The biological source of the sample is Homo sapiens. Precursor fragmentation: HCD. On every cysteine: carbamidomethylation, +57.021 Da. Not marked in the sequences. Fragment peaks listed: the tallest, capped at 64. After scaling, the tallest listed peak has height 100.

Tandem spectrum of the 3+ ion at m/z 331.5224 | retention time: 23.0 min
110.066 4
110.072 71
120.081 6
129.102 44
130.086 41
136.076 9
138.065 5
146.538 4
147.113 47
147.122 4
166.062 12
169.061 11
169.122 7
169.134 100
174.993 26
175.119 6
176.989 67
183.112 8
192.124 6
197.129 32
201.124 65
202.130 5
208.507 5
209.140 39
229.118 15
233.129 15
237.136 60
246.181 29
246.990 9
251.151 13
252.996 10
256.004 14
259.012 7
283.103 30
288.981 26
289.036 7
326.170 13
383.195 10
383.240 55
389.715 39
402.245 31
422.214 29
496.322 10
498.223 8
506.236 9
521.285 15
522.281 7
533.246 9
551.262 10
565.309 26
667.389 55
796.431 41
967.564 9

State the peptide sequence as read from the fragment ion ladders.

In neutral form, the 3+ precursor at m/z 331.5224 has a mass of 991.545 Da.

y series, read from the C-terminus, starting from water plus a proton (19.018):
y1 147.113: +128.095 = K
y2 246.181: +99.068 = V
y3 383.240: +137.059 = H
y4 496.322: +113.082 = L/I
y6 667.389: +171.067 = perhaps G + N (order unknown)
y7 796.431: +129.042 = E
Step from the final y ion to the whole peptide (MH+): 196.12 = perhaps P + V (order unknown)

The b series goes from the N-terminus, and its starting value is a proton (1.007):
b2 197.129: +196.122 = perhaps P + V (order unknown)
b3 326.170: +129.041 = E
b4 383.195: +57.025 = G

Given the precursor mass, the b ion at 383.195 and the y ion at 496.322 break bonds that are 114.04 apart: N

Result: {196.122}EGNLHVK, incomplete where a mass is shown. I and L are not distinguished.

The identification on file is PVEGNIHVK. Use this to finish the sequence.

196.122: PV, 196.121 by calculation
Its calculated mass is 991.545 Da, and the precursor gives 991.545.

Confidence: 0.99
Labelled peaks:
y1 147.11
y2 246.18
y3 383.24
y3²⁺ 192.12
y4 496.32
y6 667.39
y7 796.43
b2 197.13
b3 326.17
b4 383.20
y1-H2O 129.10
y1-NH3 130.09
y7-H2O²⁺ 389.72
a2 169.13
int. VE-CO 201.12
int. HV-CO 209.14
int. VE 229.12
int. HV 237.14
int. IH 251.15
int. GNIH 422.21
immonium H 110.07